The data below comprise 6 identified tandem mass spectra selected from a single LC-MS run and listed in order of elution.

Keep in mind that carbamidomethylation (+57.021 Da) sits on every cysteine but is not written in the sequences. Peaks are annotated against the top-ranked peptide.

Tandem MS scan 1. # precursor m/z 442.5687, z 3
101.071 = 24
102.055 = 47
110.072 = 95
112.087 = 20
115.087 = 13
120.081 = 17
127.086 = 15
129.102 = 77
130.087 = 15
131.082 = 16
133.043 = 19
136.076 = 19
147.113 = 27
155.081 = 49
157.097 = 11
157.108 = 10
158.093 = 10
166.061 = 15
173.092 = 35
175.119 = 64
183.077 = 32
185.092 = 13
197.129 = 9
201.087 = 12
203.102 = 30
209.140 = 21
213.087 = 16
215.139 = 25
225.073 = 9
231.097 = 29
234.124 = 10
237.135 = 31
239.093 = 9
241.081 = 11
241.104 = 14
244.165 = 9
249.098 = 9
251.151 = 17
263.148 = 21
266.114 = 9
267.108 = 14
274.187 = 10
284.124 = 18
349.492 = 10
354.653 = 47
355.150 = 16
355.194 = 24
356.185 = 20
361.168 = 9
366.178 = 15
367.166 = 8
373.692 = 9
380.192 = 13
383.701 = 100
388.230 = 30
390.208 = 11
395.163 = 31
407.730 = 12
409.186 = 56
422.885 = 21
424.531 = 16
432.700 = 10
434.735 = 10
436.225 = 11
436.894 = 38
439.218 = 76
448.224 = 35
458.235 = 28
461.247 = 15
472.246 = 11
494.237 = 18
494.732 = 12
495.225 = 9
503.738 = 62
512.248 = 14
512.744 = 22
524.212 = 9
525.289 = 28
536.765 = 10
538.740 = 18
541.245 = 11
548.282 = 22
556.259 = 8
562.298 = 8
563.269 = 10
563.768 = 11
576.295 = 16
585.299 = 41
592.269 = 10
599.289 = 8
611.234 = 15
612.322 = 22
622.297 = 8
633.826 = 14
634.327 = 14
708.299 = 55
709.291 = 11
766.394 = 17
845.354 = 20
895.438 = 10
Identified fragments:
- 102.055: immonium E
- 112.087: immonium R-NH3
- 157.108: y1-H2O
- 158.093: y1-NH3
- 175.119: y1
- 237.135: b2-NH3
- 366.178: b3-NH3
- 407.730: y7++
- 434.735: b7++
- 436.894: parent-NH3+++
- 458.235: y4
- 472.246: y8++
- 494.237: b4-H2O
- 495.225: b4-NH3
- 512.248: b4
- 576.295: b10++
- 585.299: y10++
Potential peptides:
- RPEEVTRPGER (confidence 90%)
Taxon: Giardia intestinalis
Observed mass: 1324.684 Da

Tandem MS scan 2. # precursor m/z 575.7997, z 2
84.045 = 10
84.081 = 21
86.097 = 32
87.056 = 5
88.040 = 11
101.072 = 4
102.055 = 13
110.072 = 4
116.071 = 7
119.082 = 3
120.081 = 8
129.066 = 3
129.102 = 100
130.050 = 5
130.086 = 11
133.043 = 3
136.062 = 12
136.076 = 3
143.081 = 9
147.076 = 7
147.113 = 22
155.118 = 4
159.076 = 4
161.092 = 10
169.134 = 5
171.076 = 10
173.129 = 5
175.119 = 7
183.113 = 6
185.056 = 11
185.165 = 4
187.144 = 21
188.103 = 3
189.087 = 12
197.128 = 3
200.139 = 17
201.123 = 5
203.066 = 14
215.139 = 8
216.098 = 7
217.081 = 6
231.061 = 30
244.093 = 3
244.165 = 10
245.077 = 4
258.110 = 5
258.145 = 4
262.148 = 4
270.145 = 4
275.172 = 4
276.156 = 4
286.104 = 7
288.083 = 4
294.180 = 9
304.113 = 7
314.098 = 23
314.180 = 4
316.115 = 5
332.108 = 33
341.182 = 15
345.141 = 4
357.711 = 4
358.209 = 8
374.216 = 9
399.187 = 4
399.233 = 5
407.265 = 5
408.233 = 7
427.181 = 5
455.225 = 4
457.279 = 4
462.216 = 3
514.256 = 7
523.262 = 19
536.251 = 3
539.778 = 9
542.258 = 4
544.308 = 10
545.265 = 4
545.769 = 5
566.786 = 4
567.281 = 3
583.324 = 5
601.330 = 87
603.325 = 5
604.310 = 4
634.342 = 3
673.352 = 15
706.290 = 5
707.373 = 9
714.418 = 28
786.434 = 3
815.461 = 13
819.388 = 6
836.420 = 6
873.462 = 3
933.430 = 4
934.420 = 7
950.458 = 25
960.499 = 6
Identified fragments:
- 84.045: immonium E-H2O
- 84.081: immonium K-NH3
- 86.097: immonium L/I
- 87.056: immonium N
- 102.055: immonium E
- 120.081: immonium F
- 129.102: y1-H2O
- 130.086: y1-NH3
- 147.113: y1
- 183.113: b2-NH3
- 200.139: b2
- 294.180: y2
- 314.180: b3
- 407.265: y3
- 539.778: y9++
- 566.786: parent-NH3++
- 707.373: y6
- 819.388: y7-NH3
- 836.420: y7
- 933.430: y8-NH3
- 950.458: y8
Potential peptides:
- AKNEGNELFK as its M+1 isotope (confidence 99%)
Taxon: Giardia intestinalis
Observed mass: 1149.585 Da (M+1 peak)

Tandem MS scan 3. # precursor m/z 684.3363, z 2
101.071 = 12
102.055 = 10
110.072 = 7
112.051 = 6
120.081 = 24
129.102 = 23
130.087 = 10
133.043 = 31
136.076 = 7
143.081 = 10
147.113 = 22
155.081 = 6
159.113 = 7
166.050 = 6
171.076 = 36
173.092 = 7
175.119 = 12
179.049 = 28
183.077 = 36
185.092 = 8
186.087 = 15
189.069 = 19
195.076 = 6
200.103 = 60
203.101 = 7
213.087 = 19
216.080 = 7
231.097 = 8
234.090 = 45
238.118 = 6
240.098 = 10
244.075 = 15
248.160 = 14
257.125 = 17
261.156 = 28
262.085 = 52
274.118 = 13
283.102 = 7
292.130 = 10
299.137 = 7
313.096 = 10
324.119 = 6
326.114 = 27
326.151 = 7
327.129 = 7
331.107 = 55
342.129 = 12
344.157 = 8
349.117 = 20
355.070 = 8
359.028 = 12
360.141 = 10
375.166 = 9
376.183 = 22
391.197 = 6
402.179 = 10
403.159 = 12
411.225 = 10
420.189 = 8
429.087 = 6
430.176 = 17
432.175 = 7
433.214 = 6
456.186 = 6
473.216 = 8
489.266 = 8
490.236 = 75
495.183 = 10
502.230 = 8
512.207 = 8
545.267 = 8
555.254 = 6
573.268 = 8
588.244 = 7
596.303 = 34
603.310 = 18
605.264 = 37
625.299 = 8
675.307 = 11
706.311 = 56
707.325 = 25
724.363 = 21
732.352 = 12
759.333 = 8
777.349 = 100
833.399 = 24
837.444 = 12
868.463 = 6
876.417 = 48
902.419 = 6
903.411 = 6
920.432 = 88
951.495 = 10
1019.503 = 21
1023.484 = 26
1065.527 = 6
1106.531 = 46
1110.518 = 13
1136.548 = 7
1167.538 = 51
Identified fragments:
- 101.071: immonium Q
- 102.055: a1
- 129.102: y1-H2O
- 130.087: y1-NH3
- 136.076: immonium Y
- 147.113: y1
- 203.101: a2
- 213.087: b2-H2O
- 231.097: b2
- 248.160: y2
- 411.225: y3
- 512.207: b5-H2O
- 596.303: y5
- 625.299: b6-H2O
- 724.363: y6
- 837.444: y7
- 951.495: y8
- 1065.527: y9
Potential peptides:
- ETANNLQGQYTK as its M+1 isotope (confidence 90%)
Taxon: Giardia intestinalis
Observed mass: 1366.658 Da (M+1 peak)

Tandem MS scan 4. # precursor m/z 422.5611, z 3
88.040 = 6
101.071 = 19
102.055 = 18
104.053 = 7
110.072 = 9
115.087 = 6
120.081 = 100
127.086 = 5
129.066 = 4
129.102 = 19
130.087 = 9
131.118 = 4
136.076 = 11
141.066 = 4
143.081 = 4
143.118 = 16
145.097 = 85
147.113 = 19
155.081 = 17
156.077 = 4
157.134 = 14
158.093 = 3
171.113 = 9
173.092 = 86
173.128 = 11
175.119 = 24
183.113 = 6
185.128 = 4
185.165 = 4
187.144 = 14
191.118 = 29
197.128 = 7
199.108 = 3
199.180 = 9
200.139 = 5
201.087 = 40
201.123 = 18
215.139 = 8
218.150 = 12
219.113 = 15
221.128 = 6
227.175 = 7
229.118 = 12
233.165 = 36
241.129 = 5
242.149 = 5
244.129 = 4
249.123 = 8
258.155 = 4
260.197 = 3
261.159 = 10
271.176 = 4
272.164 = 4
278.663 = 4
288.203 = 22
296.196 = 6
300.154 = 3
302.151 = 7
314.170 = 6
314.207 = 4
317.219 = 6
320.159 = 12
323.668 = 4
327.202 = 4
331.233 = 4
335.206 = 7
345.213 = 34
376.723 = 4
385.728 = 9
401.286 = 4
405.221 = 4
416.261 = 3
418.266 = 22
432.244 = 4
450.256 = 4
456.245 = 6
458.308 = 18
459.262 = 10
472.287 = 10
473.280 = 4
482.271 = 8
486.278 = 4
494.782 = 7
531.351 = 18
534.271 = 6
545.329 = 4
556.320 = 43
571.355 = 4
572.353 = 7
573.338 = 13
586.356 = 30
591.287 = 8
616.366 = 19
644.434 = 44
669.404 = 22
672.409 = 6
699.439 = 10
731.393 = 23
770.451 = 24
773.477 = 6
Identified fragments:
- 88.040: immonium D
- 102.055: immonium E
- 120.081: immonium F
- 158.093: y1-NH3
- 175.119: y1
- 241.129: b2-NH3
- 258.155: b2
- 271.176: y2-NH3
- 288.203: y2
- 401.286: y3
- 405.221: b3
- 458.308: y4
- 534.271: b4
- 573.338: y5
- 591.287: b5
Potential peptides:
- TRFEGTDGLLR as its M+1 isotope (confidence 99%)
Taxon: Giardia intestinalis
Observed mass: 1264.661 Da (M+1 peak)

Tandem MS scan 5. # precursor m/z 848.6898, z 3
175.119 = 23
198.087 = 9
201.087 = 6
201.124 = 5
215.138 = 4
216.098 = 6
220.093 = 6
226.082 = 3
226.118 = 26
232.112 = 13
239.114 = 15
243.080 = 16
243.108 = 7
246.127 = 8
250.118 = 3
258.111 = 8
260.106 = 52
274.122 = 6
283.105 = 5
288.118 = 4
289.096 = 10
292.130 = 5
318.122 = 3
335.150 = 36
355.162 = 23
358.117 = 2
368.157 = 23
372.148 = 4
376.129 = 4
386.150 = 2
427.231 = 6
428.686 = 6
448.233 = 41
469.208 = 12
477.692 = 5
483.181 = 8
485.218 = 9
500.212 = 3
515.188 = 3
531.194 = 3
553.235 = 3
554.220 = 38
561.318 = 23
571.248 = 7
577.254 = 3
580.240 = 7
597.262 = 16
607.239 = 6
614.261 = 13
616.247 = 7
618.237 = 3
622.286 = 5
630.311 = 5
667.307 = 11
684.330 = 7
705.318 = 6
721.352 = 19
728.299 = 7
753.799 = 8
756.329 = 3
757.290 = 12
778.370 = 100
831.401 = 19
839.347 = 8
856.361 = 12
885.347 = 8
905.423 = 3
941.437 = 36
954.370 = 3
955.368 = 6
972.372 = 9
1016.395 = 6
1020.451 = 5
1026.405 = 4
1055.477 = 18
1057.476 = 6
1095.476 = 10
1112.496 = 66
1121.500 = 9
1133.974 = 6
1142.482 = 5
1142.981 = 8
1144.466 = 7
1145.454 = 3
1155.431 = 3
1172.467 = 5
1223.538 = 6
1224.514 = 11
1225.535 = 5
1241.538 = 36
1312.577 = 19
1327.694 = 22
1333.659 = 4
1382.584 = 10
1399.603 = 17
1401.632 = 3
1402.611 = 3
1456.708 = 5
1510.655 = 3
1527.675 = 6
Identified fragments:
- 175.119: y1
- 198.087: internal QS-H2O
- 201.087: internal AE
- 216.098: internal QS
- 226.118: internal PQ
- 232.112: a2
- 243.108: internal NQ
- 246.127: internal CI-CO
- 258.111: internal QE
- 260.106: b2
- 274.122: internal CI
- 288.118: internal SAE
- 289.096: internal QC
- 318.122: y2-NH3
- 335.150: y2
- 355.162: internal PQE
- 358.117: internal CQS-H2O
- 376.129: internal CQS
- 386.150: internal CPQ
- 448.233: y3
- 485.218: b4
- 500.212: internal QENQ
- 515.188: internal CPQE
- 561.318: y4
- 597.262: internal PQENQ
- 614.261: b5
- 721.352: y5
- 728.299: b6
- 757.290: internal PQENQC
- 778.370: y6
- 856.361: b7
- 941.437: y7
- 1016.395: b8
- 1055.477: y8
- 1095.476: y9-NH3
- 1112.496: y9
- 1133.974: y19-NH3++
- 1142.482: y19++
- 1142.981: y19++ iso1
- 1223.538: y10-H2O
- 1224.514: y10-NH3
- 1241.538: y10
- 1312.577: y11
- 1382.584: y12-NH3
- 1399.603: y12
- 1510.655: y13-NH3
- 1527.675: y13
Potential peptides:
- VCPQENQCQSAEGNYGCILCR as its M+1 isotope (confidence 99%)
Taxon: Giardia intestinalis
Observed mass: 2543.048 Da (M+1 peak)

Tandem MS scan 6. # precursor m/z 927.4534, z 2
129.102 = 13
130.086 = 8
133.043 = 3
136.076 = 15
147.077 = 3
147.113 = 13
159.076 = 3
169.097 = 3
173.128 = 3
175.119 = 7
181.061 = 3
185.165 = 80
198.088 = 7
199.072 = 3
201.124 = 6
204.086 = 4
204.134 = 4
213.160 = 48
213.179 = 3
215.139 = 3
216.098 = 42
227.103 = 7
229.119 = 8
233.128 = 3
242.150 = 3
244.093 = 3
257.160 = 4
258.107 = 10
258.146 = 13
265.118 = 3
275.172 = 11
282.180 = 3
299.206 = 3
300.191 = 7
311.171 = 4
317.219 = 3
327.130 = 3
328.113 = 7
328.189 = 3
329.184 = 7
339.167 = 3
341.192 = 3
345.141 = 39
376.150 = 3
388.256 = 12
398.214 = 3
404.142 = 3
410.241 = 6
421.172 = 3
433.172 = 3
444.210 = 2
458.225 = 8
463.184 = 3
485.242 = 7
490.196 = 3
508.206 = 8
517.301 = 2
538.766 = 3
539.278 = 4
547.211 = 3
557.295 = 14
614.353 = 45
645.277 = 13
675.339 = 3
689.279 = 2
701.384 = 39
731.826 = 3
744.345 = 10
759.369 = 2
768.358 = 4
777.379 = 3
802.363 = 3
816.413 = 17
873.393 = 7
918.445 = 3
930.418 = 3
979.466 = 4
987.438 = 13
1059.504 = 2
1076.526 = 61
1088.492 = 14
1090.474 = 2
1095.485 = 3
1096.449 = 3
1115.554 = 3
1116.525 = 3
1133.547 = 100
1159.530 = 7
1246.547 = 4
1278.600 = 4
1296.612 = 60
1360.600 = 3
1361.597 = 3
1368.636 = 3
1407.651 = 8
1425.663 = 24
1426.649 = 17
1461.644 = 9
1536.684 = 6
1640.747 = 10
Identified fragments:
- 129.102: y1-H2O
- 130.086: y1-NH3
- 136.076: immonium Y
- 147.113: y1
- 173.128: internal LS-CO
- 185.165: a2
- 198.088: internal SQ-H2O
- 201.124: internal LS
- 213.160: b2
- 216.098: internal SQ
- 227.103: internal PE
- 242.150: internal LQ
- 257.160: y2-H2O
- 258.107: internal QE
- 258.146: y2-NH3
- 275.172: y2
- 282.180: b3-H2O
- 300.191: b3
- 311.171: internal LSQ-H2O
- 327.130: internal SQE-H2O
- 329.184: internal LSQ
- 345.141: internal SQE
- 376.150: internal PYD
- 388.256: y3
- 410.241: b4-H2O
- 421.172: internal QEY
- 433.172: internal GPYD
- 458.225: internal LSQE
- 463.184: internal PYDS
- 508.206: internal SQEY
- 517.301: y4
- 538.766: y9++
- 539.278: b5-H2O
- 557.295: b5
- 614.353: y5
- 689.279: internal PYDSPE
- 701.384: y6
- 759.369: b7-H2O
- 768.358: y13-H2O++
- 777.379: b7
- 816.413: y7
- 918.445: parent-NH3++
- 979.466: y8
- 1059.504: y9-NH3
- 1076.526: y9
- 1116.525: y10-NH3
- 1133.547: y10
- 1278.600: y11-H2O
- 1296.612: y11
- 1407.651: y12-H2O
- 1425.663: y12
- 1536.684: y13-NH3
- 1640.747: y14
Potential peptides:
- VLSQEYGPYDSPELQK as its M+1 isotope (confidence 99%)
Taxon: Giardia intestinalis
Observed mass: 1852.892 Da (M+1 peak)

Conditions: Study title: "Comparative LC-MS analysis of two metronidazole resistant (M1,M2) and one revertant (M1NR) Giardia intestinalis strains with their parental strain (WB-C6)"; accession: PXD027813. Organism: Giardia lamblia ATCC 50803. Conditions of this sample: material: trophozoite cells; medium: TYI-S-33; strain: WB-C6; genotype: parental, metronidazole sensitive. Peptides were produced with trypsin as the protease. Spectra were acquired by HCD fragmentation; the instrument was Q Exactive Plus.